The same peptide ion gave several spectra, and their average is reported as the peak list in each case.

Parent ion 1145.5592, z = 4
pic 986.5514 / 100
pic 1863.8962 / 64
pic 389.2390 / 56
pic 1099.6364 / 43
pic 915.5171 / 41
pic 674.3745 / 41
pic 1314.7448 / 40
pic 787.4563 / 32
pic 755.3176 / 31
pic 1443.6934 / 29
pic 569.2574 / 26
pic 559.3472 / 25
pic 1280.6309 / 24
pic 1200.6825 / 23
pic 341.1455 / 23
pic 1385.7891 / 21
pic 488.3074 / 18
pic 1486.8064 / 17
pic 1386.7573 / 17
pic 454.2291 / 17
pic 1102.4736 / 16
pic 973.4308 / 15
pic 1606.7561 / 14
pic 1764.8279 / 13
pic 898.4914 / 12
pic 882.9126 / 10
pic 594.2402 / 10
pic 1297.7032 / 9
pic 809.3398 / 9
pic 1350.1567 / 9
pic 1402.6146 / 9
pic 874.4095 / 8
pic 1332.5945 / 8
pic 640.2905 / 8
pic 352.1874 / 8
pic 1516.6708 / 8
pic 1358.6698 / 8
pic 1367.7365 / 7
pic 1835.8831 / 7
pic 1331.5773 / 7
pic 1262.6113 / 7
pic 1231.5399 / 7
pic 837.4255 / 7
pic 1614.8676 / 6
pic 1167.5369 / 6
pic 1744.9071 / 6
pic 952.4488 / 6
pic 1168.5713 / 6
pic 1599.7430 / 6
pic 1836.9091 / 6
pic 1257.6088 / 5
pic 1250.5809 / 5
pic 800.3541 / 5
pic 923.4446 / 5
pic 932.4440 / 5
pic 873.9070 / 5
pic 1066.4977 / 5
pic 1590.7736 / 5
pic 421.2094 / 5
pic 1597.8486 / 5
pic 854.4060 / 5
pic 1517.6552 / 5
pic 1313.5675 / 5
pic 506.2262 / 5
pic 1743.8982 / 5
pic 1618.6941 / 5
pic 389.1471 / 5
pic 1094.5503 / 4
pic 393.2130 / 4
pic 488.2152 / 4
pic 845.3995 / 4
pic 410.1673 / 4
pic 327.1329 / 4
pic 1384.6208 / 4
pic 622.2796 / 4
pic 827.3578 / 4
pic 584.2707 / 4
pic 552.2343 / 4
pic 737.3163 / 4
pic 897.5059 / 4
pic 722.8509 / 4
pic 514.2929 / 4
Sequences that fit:
1. WSDVVIHN[Deamidated]NTLYYTGVPENLDADAFEQTANTLAQIDAVLEK (0.85)
2. WSDVVIHNN[Deamidated]TLYYTGVPENLDADAFEQTANTLAQIDAVLEK (0.15)
The fragments leave the site open.
Molecular formula: C204H308N50O70
Intensity explained: 77%
Protein match: RutC family protein YoaB (yoaB, P0AEB7)
Protein positions: 12-52
Organism: Escherichia coli
Fragment annotation, assuming the first: int YY = 327.1329; int PEN = 341.1455; b3 = 389.1471; y3 = 389.2390; int YTGV = 421.2094; int PENL = 454.2291; b4 = 488.2152; y4 = 488.3074; int FEQT = 506.2262; y5 = 559.3472; int PENLD = 569.2574; b10^2+ = 584.2707; int PENLDA = 640.2905; y6 = 674.3745; y7 = 787.4563; b7 = 837.4255; b14-H2O^2+ = 845.3995; b14^2+ = 854.4060; b15-H2O^2+ = 873.9070; b15-NH3^2+ = 874.4095; b15^2+ = 882.9126; y8-H2O = 897.5059; y8-NH3 = 898.4914; y8 = 915.5171; b16-H2O^2+ = 923.4446; b16^2+ = 932.4440; b8 = 952.4488; y9 = 986.5514; b9 = 1066.4977; y10 = 1099.6364; b10 = 1167.5369; y11 = 1200.6825; b11-H2O = 1262.6113; b11 = 1280.6309; y12-NH3 = 1297.7032; y12 = 1314.7448; y25-NH3^2+ = 1350.1567; y25^2+ = 1358.6698; y13-H2O = 1367.7365; b12 = 1443.6934; y14 = 1486.8064; y15-NH3 = 1597.8486; b13 = 1606.7561; y15 = 1614.8676; y16 = 1743.8982; y16 isotope = 1744.9071; b15 = 1764.8279; a16 = 1835.8831; a16 isotope = 1836.9091; b16 = 1863.8962

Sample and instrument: Species of origin: Escherichia coli. Fragmented by HCD.